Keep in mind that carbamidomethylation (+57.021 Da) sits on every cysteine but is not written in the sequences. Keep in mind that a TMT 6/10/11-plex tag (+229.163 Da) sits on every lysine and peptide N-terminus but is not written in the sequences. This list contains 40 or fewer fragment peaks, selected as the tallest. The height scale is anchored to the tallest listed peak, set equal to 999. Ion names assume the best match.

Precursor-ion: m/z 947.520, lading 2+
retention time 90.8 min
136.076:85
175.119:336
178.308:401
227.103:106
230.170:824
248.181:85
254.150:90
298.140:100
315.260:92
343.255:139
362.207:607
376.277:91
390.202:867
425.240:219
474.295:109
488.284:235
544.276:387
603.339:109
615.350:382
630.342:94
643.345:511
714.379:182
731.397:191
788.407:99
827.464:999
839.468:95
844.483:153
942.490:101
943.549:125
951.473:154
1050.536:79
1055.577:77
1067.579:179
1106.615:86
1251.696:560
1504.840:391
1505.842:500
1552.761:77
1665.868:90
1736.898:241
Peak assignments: [(175.119, "y1"), (488.284, "y4"), (714.379, "y6"), (827.464, "y7"), (942.490, "y8"), (1055.577, "y9"), (1251.696, "y11"), (1504.840, "y14"), (390.202, "b1"), (544.276, "b3"), (643.345, "b4"), (839.468, "b6"), (1067.579, "b8"), (362.207, "a1"), (615.350, "a4"), (227.103, "PE internal"), (254.150, "PGV internal"), (298.140, "PEA internal"), (425.240, "PVID internal"), (230.170, "whole tag"), (1505.842, "y14 13C")]
Hits:
1. CPGVPVIDLPEAIER (confidence 0.99)
Modified residues: only the fixed ones | Theoretical neutral mass: 1893.0233 Da | Bond coverage: 9 of 14 | Species: Arabidopsis thaliana
Further peaks fit a co-eluting peptide: LMEQLVYPNPAAYR (2+), giving b2 474.295, b3 603.339, b4 731.397, y7 788.407, b5 844.483, b6 943.549, y8 951.473, y9 1050.536, b7 1106.615

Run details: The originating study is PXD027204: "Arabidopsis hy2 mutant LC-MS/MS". Sampled organism(s): Arabidopsis thaliana. The sample: strain: Col-4; material: seedlings; genotype: wild type; medium: half-strength Murashige and Skoog, 1% sucrose, agar; fraction: 5. Protein digestion was performed with trypsin. Data were collected with HCD fragmentation on Orbitrap Fusion Lumos.